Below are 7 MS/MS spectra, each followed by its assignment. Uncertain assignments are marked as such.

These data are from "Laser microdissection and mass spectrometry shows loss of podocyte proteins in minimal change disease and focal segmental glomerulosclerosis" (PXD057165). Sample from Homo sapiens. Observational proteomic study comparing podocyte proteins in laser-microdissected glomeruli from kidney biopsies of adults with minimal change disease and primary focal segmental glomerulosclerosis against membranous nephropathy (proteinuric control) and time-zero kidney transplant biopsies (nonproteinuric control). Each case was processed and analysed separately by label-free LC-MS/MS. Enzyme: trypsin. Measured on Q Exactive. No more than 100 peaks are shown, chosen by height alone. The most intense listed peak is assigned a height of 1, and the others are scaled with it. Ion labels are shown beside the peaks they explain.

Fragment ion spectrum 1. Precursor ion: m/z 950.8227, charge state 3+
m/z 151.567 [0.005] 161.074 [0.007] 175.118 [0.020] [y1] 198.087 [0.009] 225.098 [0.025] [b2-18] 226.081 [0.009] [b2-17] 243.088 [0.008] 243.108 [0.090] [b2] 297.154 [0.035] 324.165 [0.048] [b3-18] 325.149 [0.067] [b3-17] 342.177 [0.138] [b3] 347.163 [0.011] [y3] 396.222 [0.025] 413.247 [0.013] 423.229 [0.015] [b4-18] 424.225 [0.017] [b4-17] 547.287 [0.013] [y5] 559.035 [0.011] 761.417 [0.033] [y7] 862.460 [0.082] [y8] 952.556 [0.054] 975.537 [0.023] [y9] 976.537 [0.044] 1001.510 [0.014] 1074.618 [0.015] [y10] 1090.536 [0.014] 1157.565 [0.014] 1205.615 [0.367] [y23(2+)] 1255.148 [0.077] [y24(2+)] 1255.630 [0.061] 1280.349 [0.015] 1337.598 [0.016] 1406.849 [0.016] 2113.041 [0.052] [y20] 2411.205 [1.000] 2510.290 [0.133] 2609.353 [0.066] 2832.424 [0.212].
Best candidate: QNVVPTVLALGSDVDMDVLTTLSLGDR + a sodium ion in place of a proton (+21.982 Da) (site open)
Confidence: 40%

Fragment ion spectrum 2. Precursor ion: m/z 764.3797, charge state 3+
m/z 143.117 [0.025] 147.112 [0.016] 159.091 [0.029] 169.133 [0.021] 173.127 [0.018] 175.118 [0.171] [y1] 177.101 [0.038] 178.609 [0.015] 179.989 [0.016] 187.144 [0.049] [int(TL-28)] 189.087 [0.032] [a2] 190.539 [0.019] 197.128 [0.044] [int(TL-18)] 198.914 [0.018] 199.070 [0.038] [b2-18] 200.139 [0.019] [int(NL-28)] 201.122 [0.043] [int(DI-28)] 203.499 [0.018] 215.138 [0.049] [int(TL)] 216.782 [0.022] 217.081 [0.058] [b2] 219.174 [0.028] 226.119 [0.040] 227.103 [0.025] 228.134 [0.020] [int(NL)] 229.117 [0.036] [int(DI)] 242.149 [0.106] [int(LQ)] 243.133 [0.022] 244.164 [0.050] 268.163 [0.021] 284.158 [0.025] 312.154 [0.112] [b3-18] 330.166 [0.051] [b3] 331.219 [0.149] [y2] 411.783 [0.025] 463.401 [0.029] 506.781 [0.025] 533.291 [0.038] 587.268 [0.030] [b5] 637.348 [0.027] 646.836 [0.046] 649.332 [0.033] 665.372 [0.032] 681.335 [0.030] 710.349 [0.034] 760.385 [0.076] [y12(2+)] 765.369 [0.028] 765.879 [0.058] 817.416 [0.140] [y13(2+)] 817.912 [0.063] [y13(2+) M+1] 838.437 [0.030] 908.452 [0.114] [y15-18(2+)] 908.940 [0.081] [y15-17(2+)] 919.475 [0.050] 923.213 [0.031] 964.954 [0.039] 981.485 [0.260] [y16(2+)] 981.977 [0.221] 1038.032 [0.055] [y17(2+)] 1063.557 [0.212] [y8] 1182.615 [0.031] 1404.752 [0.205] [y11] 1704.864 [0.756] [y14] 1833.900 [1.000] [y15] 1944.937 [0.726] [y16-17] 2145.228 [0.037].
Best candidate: DTLQEANDILN(deam)NLKDFDRR
Confidence: 90%
Alternatives: DTLQEANDILNN(deam)LKDFDRR [5%]
Explained intensity: 78% | Protein's organism: Homo sapiens | Order not fixed by the main ion series: D1-T2, I9-N11, N12-D17

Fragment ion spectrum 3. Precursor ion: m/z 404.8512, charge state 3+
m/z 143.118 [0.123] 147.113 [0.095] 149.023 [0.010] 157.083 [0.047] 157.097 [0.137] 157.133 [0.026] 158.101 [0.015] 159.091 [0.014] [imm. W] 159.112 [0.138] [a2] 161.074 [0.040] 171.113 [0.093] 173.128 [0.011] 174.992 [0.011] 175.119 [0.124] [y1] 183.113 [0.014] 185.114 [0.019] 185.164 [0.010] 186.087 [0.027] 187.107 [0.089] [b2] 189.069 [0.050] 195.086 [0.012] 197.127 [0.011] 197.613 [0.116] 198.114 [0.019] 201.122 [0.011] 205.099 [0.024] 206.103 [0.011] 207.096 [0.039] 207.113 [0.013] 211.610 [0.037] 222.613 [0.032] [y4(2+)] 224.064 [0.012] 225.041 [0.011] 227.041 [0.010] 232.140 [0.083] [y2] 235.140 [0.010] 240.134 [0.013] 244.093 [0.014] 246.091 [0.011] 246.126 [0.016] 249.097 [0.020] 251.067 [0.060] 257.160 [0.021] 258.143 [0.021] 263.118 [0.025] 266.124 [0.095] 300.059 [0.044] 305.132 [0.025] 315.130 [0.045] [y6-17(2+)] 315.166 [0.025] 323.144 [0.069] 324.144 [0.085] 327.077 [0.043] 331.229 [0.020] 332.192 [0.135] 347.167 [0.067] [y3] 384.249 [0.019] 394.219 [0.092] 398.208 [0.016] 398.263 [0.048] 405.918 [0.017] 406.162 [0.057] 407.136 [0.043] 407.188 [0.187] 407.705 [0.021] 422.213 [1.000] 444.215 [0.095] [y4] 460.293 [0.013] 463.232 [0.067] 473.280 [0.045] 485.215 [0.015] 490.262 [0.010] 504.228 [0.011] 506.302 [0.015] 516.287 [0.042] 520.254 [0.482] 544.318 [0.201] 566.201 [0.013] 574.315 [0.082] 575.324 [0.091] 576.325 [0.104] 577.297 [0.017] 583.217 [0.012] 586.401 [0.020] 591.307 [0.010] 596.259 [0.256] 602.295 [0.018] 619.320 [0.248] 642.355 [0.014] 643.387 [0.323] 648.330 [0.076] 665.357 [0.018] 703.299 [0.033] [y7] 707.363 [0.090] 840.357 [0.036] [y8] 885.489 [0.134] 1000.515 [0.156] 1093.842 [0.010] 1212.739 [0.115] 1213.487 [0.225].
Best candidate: SVWHGSDPN(deam)GR
Confidence: 75%

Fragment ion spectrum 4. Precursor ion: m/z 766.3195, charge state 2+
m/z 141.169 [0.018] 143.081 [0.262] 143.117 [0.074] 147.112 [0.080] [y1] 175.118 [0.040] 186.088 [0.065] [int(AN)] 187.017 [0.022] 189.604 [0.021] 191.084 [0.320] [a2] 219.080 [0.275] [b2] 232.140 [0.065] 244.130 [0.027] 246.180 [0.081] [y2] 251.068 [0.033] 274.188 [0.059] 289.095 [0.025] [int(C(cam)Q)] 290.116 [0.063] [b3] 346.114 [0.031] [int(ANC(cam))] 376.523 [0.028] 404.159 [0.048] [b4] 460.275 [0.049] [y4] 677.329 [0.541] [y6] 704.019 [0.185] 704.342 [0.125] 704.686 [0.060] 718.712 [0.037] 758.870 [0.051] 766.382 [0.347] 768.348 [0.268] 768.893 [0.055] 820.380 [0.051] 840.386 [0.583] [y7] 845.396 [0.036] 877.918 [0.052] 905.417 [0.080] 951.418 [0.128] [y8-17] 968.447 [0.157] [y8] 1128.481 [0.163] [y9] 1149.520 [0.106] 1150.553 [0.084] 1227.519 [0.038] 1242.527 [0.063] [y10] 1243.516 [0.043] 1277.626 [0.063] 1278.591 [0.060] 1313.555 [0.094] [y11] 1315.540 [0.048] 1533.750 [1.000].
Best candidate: SMANC(cam)QYGC(cam)DVVK
Confidence: 99%
Explained intensity: 45% | Protein's organism: Homo sapiens | Order not fixed by the main ion series: S1-M2, G8-C9, D10-V11

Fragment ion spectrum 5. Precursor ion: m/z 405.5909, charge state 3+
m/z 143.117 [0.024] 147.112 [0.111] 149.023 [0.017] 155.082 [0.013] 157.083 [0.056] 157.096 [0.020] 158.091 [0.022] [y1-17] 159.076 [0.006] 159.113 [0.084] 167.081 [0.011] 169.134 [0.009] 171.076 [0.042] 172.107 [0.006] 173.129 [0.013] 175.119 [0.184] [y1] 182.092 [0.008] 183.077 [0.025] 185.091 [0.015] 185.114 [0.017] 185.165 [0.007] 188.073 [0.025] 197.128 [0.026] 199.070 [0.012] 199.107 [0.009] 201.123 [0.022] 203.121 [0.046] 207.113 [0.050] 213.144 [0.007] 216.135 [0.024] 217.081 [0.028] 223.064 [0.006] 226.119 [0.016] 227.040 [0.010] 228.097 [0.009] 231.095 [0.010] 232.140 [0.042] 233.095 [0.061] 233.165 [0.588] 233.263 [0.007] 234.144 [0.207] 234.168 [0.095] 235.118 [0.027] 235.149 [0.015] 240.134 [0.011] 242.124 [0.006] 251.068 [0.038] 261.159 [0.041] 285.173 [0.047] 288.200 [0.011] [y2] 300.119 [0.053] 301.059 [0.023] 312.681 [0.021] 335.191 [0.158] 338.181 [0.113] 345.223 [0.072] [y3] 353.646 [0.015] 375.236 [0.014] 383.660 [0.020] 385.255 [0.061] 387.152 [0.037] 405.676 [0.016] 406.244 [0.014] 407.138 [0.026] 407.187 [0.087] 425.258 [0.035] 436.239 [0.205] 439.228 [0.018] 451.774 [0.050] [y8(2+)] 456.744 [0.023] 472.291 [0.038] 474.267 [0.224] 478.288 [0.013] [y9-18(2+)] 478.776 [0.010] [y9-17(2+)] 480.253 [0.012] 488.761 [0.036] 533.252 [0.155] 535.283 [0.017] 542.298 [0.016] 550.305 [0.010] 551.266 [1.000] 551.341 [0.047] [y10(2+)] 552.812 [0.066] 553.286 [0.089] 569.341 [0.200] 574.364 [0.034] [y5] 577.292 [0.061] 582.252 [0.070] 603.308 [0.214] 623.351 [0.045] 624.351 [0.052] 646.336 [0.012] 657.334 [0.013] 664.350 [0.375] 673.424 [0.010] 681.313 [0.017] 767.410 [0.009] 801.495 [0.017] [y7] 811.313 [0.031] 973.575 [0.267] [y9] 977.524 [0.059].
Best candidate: LKATQVSK(me)GIR
Confidence: 40%

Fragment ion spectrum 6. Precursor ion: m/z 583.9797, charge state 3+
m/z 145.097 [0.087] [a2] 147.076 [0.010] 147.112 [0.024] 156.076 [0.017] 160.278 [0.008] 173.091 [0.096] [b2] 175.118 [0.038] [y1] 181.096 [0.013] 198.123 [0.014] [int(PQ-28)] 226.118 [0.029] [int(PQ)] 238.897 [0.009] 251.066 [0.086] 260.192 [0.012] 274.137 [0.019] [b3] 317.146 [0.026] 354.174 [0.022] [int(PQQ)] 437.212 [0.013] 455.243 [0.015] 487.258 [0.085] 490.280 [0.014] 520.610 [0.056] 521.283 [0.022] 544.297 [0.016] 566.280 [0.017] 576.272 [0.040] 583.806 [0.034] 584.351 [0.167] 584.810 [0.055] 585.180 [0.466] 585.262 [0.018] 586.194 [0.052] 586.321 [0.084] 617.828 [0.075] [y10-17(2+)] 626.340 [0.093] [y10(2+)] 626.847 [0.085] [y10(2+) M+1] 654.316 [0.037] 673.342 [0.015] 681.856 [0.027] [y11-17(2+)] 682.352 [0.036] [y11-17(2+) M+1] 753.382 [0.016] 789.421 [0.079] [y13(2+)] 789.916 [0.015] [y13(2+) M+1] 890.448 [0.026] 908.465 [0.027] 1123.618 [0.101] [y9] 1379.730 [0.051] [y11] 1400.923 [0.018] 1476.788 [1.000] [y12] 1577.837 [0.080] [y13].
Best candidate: TATPQQAQEVHEK(me)LR
Confidence: 30%
Alternatives: TATPQQAQE(me)VHEKLR [5%]; TATPQQAQEVHE(me)KLR [5%]

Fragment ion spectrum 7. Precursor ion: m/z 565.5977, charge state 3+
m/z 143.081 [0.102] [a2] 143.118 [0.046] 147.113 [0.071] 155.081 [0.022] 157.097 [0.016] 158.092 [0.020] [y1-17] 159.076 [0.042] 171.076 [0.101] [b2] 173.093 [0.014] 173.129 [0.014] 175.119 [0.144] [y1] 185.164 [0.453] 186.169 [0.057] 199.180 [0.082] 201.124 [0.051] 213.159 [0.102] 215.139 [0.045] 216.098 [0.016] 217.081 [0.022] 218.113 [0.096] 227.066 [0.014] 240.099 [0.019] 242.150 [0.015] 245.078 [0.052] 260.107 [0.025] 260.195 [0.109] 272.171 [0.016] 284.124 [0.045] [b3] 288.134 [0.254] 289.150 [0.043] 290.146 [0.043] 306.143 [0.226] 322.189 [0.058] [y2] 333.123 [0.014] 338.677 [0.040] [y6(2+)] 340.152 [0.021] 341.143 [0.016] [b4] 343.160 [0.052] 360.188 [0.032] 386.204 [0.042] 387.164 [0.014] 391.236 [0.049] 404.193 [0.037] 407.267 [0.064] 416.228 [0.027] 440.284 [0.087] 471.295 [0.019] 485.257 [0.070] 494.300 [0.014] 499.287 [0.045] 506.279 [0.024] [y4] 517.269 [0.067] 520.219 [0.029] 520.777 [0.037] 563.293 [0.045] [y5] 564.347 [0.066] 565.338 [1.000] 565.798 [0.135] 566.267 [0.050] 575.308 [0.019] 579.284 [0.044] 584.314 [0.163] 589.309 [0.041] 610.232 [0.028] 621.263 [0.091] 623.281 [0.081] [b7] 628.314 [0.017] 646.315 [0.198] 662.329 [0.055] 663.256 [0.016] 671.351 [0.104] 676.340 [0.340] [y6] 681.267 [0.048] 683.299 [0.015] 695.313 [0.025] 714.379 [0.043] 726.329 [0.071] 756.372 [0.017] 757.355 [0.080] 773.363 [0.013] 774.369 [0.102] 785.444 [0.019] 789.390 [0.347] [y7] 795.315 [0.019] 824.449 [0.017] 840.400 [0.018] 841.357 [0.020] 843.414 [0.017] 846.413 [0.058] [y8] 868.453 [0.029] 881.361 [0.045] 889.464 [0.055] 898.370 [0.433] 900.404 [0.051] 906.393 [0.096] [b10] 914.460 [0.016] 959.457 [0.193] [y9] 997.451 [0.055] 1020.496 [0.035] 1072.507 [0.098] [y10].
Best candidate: GP(ox)P(ox)GPQGP(ox)P(ox)GP(ox)P(ox)GPSFR
Confidence: 65%